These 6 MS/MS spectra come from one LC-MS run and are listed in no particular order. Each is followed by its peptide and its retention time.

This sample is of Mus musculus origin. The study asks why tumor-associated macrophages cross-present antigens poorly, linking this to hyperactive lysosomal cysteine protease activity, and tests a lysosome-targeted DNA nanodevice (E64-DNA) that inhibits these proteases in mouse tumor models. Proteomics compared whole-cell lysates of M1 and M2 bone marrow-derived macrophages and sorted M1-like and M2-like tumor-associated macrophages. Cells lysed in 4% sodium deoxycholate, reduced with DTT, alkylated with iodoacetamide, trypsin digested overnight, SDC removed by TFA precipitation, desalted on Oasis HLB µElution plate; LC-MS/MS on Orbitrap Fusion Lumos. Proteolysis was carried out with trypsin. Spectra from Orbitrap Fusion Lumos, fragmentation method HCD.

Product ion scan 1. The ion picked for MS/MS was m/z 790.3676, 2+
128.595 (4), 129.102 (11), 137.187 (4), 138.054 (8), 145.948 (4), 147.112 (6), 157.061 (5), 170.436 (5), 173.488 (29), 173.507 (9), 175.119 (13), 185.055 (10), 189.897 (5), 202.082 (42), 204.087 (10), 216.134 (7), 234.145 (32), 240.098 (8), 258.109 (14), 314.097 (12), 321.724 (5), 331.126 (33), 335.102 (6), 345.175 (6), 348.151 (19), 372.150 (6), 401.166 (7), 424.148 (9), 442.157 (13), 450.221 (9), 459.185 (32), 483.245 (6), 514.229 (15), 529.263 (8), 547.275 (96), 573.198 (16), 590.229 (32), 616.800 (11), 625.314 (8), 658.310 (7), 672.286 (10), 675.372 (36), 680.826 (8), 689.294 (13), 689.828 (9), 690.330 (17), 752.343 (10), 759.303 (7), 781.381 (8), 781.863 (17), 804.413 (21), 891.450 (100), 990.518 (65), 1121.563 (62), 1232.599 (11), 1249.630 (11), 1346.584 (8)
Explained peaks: y1 147.112, y2 234.145, y4 450.221, y5 547.275, y6 675.372, y7 804.413, y8 891.450, y9 990.518, y10 1121.563, y11 1249.630, y11 2+ 625.314, y12 2+ 689.828, b2 202.082, b3 331.126, b4 459.185, b5 590.229, b6 689.294, b12 1346.584, y1-H2O 129.102, y2-H2O 216.134, y3-H2O 345.175, y5-H2O 529.263, y11-NH3 1232.599, y11-NH3 2+ 616.800, y12-H2O 2+ 680.826, b2-NH3 185.055, b3-NH3 314.097, b4-NH3 442.157, b5-NH3 573.198, b7-NH3 759.303, p-NH3 2+ 781.863, internal EQ-H2O 240.098, internal EQ 258.109, internal NEQ 372.150, internal PSES 401.166
Leading candidate: SNEQMVSEKPSESK (confidence 99%)
Elution time: 22.8 minutes

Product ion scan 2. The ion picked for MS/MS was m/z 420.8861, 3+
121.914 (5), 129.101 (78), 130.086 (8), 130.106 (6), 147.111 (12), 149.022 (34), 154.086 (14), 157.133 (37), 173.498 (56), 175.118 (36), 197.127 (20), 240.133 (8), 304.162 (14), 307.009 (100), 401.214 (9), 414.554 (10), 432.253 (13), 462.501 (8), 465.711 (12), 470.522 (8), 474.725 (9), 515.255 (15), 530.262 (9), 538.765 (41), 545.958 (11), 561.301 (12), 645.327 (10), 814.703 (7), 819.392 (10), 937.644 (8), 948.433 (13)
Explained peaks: y1 175.118, y2 304.162, y3 432.253, y4 561.301, y6 819.392, y7 948.433, y7 2+ 474.725, y8 2+ 538.765, y7-H2O 2+ 465.711, a2 157.133
Leading candidate: ALKEEEEKER (confidence 99%)
Elution time: 16.2 minutes

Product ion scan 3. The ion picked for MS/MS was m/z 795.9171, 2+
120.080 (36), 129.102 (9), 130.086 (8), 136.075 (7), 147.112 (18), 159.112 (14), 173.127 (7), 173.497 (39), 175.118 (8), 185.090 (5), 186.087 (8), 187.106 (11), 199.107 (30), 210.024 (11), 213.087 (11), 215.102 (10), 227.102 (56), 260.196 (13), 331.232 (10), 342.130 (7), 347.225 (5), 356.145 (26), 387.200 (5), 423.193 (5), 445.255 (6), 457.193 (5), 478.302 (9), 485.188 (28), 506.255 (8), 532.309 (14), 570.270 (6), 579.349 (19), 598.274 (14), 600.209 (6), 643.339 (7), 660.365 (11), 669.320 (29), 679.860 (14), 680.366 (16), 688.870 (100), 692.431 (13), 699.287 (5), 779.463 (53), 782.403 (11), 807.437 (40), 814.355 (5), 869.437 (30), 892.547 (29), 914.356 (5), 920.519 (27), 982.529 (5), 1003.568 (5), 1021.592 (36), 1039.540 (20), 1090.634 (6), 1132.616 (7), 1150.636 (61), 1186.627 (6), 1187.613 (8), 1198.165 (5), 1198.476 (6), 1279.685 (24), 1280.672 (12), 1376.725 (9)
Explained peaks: y1 147.112, y2 260.196, y3 331.232, y4 478.302, y5 579.349, y6 692.431, y7 779.463, y8 892.547, y9 1021.592, y10 1150.636, y11 1279.685, y12 1376.725, y12 2+ 688.870, b2 215.102, b6 699.287, y1-H2O 129.102, y1-NH3 130.086, y9-H2O 1003.568, y10-H2O 1132.616, y12-H2O 2+ 679.860, a2 187.106, internal DP-CO 185.090, internal PE-CO 199.107, internal DP 213.087, internal PE 227.102, internal DPE 342.130, internal PEE 356.145, internal PEEE 485.188, internal PEEEL 598.274, imm F 120.080, y12-H2O 2+ 13C 680.366
Leading candidate: VDPEEELSLTFALK (confidence 99%)
Looks chimeric with: ANPDPNC(+57.02)C(+57.02)LGVFGLSLYTTER, charge 3, m/z 795.37; its peaks: y1 175.118, b2 186.087, y4 506.255, y5 669.320, y6 782.403, y7 869.437, y9 1039.540
Elution time: 160.5 minutes

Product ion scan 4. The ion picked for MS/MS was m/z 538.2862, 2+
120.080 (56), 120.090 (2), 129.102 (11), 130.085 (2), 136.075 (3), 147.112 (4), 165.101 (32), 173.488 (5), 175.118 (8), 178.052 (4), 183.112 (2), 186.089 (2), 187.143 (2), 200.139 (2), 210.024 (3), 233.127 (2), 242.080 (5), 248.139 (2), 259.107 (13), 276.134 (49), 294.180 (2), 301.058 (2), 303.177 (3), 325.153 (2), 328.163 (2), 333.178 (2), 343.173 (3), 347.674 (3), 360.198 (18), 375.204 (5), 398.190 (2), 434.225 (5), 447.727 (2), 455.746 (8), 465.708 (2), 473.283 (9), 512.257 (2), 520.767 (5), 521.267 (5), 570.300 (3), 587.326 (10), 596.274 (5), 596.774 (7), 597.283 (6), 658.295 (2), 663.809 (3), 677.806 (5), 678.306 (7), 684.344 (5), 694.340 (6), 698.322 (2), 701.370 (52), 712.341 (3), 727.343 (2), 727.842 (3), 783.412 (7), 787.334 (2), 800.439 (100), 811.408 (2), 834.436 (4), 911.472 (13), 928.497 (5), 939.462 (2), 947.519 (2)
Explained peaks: y1 175.118, y2 303.177, y3 360.198, y4 473.283, y5 587.326, y6 701.370, y7 800.439, y8 928.497, b2 276.134, b3 375.204, y3-NH3 343.173, y5-NH3 570.300, y6-NH3 684.344, y7-NH3 783.412, y8-NH3 911.472, b2-NH3 259.107, a2 248.139, internal GQ 186.089, internal VNN 328.163, imm F 120.080
Leading candidate: FQVNNLGQR (confidence 99%)
Elution time: 62.0 minutes

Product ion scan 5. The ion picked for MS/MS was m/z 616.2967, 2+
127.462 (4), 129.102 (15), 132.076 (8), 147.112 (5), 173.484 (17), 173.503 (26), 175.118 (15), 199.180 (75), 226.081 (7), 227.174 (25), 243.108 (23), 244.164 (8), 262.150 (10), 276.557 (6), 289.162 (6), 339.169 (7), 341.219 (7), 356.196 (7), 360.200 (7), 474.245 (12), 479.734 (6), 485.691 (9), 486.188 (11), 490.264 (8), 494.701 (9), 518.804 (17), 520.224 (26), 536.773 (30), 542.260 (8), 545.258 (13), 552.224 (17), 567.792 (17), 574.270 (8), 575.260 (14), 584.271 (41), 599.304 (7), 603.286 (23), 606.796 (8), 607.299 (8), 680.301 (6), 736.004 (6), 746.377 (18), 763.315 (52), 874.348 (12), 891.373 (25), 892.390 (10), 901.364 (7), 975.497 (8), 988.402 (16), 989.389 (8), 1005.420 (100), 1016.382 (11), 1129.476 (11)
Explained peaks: y1 175.118, y2 289.162, y3 360.200, y4 474.245, y5 603.286, y6 763.315, y7 891.373, y8 1005.420, b2 227.174, b3 341.219, y7-NH3 874.348, y8-NH3 988.402, y8-NH3 2+ 494.701, a2 199.180, p-H2O 2+ 607.299, internal NQ 243.108, internal INQ 356.196
Leading candidate: IINQC(+57.02)ENANR (confidence 99%)
Elution time: 21.8 minutes

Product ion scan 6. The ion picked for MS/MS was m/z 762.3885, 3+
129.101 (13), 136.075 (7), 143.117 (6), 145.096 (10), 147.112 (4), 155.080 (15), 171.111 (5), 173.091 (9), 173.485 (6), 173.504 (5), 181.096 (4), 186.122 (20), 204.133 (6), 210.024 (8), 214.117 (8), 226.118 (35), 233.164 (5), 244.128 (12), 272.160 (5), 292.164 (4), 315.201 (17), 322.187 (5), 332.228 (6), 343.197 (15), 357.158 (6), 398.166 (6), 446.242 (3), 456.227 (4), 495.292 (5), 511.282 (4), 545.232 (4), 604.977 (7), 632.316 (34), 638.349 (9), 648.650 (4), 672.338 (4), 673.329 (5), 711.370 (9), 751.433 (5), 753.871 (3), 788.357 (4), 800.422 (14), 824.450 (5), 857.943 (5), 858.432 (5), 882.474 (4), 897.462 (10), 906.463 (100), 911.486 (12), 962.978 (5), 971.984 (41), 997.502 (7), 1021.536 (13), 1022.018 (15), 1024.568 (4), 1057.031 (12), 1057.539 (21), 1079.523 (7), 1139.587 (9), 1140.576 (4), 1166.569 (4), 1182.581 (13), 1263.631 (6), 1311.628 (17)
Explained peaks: y1 147.112, y2 204.133, y3 332.228, y4 495.292, y6 711.370, y7 824.450, y8 911.486, y9 1024.568, y10 1139.587, y14 2+ 800.422, y15 2+ 857.943, y16 2+ 906.463, y17 2+ 971.984, y19 2+ 1057.031, b2 173.091, b3 244.128, b4 343.197, y1-H2O 129.101, y2-H2O 186.122, y3-NH3 315.201, y16-H2O 2+ 897.462, y17-H2O 2+ 962.978, b2-H2O 155.080, b3-H2O 226.118, b5-H2O 456.227, a2 145.096, internal AV-CO 143.117, internal AV 171.111, internal TAV 272.160, internal YK 292.164, internal PDGQ 398.166, internal PDGQF 545.232, internal PDGQFK 673.329, imm Y 136.075, y19 2+ 13C 1057.539
Leading candidate: ATAVMPDGQFKDISLSEYKGK (confidence 99%)
Looks chimeric with: NVEGQDMLYQSLK, charge 2, m/z 762.87; its peaks: b2 214.117, y5 638.349, y6 751.433, y7 882.474, y8 997.502, y10 1182.581, y11 1311.628
Elution time: 99.9 minutes